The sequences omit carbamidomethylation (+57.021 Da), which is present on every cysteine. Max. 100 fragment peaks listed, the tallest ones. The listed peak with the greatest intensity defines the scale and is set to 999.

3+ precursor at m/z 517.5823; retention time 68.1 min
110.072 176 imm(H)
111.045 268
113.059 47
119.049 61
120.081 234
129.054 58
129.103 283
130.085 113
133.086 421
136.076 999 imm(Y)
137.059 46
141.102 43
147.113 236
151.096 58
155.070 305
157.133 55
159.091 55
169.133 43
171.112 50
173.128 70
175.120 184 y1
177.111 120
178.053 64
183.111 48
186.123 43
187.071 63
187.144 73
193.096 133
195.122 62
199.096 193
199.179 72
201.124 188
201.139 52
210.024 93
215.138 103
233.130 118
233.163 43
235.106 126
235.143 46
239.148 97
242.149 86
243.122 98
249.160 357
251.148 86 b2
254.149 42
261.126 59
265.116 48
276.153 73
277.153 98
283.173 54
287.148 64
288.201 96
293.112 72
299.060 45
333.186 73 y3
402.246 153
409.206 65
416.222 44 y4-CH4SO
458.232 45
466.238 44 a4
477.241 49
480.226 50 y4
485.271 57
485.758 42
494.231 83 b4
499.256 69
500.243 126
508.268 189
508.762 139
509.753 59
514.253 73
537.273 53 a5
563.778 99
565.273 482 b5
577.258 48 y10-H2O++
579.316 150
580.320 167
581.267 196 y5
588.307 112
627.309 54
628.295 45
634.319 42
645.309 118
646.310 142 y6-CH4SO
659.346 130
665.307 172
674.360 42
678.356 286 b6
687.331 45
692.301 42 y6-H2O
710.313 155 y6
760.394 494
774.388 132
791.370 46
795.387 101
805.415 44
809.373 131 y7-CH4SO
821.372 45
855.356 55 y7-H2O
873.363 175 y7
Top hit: HLENALYETM(ox)SAR (very high)
Modifications: oxidation on M10; Elemental formula: C65H103N19O23S; Precursor error: +3.6 ppm; Intensity explained: 29%; Protein's organism: Saccharomyces cerevisiae; Precursor neutral mass: 1549.725 Da

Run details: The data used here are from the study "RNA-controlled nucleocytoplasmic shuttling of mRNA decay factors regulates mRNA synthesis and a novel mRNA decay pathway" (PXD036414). The sample under study is from Saccharomyces cerevisiae. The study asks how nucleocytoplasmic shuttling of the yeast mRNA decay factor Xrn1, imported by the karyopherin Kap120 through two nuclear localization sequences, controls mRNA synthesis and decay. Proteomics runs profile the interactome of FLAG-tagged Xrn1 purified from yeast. Sample conditions: treatment: anti-FLAG pull-down (bait Xrn1-FLAG); extract: SDS-PAGE in-gel tryptic digest. Proteolysis was carried out with trypsin. The spectra come from Q Exactive, and fragmentation was by HCD.